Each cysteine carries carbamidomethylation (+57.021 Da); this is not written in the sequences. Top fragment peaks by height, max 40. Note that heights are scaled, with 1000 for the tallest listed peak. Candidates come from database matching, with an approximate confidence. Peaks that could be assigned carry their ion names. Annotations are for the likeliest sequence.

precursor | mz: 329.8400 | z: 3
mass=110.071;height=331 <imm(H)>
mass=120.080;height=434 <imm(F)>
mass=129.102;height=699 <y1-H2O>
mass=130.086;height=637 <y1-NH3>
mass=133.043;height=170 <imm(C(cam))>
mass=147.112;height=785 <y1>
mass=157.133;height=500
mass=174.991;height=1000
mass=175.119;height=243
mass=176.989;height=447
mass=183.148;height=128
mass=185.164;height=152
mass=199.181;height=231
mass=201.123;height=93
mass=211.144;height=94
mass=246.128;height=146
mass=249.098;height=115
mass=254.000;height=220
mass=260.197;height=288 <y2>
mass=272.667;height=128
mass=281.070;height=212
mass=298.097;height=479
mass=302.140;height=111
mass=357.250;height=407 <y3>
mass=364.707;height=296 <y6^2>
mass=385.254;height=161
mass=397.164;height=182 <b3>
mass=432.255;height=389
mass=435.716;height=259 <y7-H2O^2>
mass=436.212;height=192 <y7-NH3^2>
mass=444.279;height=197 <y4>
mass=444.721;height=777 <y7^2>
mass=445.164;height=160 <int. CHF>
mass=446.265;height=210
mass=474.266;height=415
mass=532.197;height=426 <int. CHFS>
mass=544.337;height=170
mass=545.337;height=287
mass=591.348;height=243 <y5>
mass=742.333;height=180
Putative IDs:
1. VCHFSPLK (0.99)
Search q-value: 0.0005
Peptide ends: one end was not made by the enzyme
Order not shown by the fragments: none

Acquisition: The biological source of the sample is Cricetulus griseus. Proteolysis: trypsin. Which instrument and fragmentation? Orbitrap Eclipse and HCD.